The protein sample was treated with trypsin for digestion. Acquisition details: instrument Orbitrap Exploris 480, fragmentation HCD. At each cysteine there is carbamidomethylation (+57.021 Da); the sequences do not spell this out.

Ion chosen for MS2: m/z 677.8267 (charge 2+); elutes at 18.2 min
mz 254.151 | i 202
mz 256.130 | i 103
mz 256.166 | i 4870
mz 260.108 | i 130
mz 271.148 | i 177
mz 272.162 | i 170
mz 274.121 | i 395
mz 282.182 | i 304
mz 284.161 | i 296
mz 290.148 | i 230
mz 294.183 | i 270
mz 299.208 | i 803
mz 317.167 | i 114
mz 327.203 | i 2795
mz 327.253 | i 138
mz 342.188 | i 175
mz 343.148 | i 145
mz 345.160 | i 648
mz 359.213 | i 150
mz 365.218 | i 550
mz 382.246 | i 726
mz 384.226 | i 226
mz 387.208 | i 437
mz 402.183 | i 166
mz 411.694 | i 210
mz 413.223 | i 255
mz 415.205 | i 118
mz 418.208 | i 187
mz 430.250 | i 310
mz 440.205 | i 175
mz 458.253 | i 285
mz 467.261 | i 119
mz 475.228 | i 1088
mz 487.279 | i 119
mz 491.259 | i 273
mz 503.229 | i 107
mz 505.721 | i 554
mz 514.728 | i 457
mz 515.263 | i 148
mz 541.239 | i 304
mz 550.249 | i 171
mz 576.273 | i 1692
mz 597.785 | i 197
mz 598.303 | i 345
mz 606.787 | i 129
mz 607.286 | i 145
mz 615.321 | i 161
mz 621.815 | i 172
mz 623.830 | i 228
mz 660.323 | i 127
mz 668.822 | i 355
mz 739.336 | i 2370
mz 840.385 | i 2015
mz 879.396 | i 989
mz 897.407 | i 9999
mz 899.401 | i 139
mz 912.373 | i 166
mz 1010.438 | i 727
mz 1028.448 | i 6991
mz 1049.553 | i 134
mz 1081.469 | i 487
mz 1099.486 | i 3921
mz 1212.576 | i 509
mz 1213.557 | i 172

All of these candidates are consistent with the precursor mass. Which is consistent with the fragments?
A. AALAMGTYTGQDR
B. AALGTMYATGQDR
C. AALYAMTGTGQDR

A, namely AALAMGTYTGQDR. Matched ions (b and y): 16 for A, 9 for B and 9 for C.

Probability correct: 99%
What each peak is: 256.17 b3; 260.11 int AMG; 290.15 y2; 299.21 a4; 327.20 b4; 387.21 int ALAM; 411.69 y7-H2O²⁺; 418.21 y3; 440.21 y8-H2O²⁺; 475.23 y4; 505.72 y9-H2O²⁺; 514.73 y9²⁺; 515.26 b6; 541.24 y10-H2O²⁺; 550.25 y10²⁺; 576.27 y5; 597.79 y11-H2O²⁺; 598.30 b7-H2O; 606.79 y11²⁺; 607.29 y11²⁺ isotope; 668.82 precursor-H2O²⁺; 739.34 y6; 840.39 y7; 879.40 y8-H2O; 897.41 y8; 1010.44 y9-H2O; 1028.45 y9; 1081.47 y10-H2O; 1099.49 y10; 1212.58 y11